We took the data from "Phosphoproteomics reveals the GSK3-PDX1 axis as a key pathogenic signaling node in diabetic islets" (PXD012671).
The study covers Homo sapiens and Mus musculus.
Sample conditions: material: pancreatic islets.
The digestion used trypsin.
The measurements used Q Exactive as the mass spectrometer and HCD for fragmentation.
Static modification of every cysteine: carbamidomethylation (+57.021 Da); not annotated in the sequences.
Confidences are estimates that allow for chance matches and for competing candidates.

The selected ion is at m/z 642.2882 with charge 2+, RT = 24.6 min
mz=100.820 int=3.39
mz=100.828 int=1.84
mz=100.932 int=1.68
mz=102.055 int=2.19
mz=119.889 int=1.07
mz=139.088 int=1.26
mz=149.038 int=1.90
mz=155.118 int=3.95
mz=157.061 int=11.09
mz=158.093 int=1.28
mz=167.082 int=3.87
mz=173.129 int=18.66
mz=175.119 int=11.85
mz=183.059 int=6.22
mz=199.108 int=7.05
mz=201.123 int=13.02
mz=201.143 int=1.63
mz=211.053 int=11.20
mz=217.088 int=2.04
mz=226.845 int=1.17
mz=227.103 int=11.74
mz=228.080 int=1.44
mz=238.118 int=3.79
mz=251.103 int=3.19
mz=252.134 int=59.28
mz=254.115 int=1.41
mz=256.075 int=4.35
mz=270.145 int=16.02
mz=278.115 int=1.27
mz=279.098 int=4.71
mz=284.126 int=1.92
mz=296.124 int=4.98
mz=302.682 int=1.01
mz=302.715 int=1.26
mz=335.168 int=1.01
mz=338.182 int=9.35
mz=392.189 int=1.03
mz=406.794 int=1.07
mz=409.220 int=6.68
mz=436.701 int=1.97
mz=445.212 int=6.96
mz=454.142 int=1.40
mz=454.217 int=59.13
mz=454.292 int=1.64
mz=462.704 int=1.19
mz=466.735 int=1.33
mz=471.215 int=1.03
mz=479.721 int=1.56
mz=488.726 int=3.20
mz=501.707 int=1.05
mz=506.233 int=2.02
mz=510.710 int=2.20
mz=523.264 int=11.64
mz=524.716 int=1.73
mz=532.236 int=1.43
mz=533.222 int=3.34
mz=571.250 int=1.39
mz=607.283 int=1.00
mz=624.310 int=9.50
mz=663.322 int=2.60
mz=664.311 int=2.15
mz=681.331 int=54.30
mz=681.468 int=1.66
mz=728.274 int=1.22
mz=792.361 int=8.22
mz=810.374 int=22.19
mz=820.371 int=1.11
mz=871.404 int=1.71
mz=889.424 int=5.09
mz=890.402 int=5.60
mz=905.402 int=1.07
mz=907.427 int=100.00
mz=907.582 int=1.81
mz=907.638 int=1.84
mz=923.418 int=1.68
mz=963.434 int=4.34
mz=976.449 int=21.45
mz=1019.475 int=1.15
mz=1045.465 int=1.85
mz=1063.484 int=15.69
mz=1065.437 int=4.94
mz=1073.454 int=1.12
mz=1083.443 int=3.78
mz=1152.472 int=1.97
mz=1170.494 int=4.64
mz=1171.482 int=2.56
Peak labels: none
Ranking: not identified